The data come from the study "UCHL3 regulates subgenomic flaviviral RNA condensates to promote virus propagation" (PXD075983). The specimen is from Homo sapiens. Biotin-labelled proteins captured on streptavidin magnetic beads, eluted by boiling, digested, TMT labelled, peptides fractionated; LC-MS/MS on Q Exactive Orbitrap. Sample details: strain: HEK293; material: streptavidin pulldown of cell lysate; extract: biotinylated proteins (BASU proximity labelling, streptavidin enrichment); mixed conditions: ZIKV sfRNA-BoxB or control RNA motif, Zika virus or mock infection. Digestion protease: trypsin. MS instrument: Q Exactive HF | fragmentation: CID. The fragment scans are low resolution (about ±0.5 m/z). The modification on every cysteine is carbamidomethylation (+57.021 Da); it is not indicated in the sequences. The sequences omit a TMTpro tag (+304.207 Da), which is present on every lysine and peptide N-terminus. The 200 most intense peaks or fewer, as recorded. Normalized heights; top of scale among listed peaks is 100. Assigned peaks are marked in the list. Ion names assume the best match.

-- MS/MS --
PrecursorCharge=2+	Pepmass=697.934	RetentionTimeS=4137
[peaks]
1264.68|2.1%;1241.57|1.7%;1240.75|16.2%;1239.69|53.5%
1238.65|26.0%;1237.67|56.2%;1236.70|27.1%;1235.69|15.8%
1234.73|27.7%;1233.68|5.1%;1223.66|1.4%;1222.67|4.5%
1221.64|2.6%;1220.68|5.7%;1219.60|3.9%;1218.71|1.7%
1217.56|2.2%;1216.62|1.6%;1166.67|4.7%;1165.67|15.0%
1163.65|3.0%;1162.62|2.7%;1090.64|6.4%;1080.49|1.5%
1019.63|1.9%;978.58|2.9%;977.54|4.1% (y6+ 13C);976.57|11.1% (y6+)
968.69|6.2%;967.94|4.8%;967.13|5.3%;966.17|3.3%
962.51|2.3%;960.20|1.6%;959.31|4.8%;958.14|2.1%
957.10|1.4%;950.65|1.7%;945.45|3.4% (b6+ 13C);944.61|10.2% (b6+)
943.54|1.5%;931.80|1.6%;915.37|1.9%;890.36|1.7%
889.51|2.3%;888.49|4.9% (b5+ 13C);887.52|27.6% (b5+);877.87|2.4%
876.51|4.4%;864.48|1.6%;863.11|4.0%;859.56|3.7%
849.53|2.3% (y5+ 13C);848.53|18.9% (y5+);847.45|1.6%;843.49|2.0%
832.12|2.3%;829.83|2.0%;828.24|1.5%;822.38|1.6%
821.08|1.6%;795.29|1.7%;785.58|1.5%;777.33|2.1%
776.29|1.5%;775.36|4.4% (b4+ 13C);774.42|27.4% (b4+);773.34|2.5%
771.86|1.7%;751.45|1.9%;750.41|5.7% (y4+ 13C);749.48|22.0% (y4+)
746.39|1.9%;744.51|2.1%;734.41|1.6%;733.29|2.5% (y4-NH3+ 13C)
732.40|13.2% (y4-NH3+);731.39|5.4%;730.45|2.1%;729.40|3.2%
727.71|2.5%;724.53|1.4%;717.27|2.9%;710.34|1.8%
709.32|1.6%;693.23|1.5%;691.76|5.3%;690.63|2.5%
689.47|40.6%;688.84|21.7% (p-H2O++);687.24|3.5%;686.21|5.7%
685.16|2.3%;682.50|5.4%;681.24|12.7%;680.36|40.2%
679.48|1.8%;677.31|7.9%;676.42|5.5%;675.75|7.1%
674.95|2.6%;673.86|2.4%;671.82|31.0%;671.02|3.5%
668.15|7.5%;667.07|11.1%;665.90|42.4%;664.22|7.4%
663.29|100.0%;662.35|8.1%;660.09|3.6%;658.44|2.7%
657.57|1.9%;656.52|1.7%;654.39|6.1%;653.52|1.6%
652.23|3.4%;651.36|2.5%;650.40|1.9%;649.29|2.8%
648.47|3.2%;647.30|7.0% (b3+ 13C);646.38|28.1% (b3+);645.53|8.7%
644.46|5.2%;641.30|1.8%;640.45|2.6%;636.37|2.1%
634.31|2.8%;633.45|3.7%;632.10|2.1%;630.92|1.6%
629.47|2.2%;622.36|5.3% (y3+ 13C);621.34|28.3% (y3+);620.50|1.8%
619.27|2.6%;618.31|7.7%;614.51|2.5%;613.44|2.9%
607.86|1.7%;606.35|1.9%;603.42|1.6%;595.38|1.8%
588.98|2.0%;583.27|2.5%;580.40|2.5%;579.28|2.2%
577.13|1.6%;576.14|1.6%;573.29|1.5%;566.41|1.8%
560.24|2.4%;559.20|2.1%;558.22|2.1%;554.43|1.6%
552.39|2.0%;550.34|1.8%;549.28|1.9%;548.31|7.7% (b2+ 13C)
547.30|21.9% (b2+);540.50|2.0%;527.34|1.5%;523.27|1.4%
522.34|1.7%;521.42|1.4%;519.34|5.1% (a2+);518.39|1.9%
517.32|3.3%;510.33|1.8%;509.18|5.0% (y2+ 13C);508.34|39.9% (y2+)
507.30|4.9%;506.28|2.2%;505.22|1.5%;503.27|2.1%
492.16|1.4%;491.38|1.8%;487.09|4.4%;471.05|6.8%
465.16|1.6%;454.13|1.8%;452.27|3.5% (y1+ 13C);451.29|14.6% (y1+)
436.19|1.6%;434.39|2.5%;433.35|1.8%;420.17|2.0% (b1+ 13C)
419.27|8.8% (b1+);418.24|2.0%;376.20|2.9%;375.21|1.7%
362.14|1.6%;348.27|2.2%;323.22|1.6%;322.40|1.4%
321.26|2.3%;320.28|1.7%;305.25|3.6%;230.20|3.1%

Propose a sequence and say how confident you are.
NQVQLGK 0.99

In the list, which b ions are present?
b1, b2, b3, b4, b5 and b6.

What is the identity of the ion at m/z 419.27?
The m/z 419.27 peak is b1+, meaning the first residue (N), charge 1+.

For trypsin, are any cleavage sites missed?
Zero.

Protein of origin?
Spindle assembly abnormal protein 6 homolog (SASS6, Q6UVJ0), residues 362 to 368.